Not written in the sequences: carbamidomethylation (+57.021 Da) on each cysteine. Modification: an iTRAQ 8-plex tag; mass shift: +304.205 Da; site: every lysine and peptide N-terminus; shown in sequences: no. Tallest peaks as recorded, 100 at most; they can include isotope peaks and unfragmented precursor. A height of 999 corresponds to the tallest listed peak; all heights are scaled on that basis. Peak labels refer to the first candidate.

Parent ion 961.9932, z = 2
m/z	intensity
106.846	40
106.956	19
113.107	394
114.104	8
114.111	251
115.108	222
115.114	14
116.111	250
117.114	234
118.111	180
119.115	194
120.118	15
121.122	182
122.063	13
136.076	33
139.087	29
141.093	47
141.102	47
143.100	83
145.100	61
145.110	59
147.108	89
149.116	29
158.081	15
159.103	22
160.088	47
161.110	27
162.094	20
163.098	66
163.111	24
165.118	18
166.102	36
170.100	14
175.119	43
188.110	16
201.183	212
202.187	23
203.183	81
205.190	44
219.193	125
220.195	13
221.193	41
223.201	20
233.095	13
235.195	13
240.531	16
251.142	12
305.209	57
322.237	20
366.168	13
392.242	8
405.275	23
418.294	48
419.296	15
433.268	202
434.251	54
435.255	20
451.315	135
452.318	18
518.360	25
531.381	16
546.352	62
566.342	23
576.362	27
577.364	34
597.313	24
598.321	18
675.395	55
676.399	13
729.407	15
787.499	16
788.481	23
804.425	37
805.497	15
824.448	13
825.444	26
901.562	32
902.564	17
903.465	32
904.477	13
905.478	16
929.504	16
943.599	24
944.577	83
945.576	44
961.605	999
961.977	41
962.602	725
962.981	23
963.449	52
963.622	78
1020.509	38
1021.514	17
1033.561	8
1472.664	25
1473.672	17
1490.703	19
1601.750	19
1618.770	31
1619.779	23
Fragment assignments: 113.107 reporter ion, 114.104 reporter ion, 114.111 reporter ion, 115.108 reporter ion, 115.114 reporter ion, 116.111 reporter ion, 117.114 reporter ion, 118.111 reporter ion, 119.115 reporter ion, 120.118 reporter ion, 121.122 reporter ion, 136.076 Y immonium, 305.209 intact tag, 405.275 a1, 433.268 b1, 451.315 y1, 452.318 y1 isotope, 518.360 a2, 546.352 b2, 566.342 y2, 675.395 b3, 676.399 b3 isotope, 729.407 y3, 804.425 b4, 903.465 y5, 905.478 b5, 1020.509 b6, 1021.514 b6 isotope, 1472.664 b10, 1473.672 b10 isotope, 1490.703 y10
Top candidate: QIEETDSSYDK 0.99
Modified residues: only the fixed ones
Molecular formula: C68[13C]14H131N19[15N]2O31
Calculated monoisotopic mass: 1921.9730 Da
Error: -0.6 ppm
Bond coverage: 9 of 10
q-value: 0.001
Source protein: Chaperonin GroEL (groEL1, B0JUI2)
Taxon: Microcystis aeruginosa
Measured neutral mass: 1921.972 Da

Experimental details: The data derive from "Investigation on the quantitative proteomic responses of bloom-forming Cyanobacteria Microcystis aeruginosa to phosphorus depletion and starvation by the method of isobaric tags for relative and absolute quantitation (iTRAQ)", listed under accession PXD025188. Sample origin: Microcystis aeruginosa. Protease: trypsin. Recorded with HCD fragmentation (instrument: Q Exactive HF).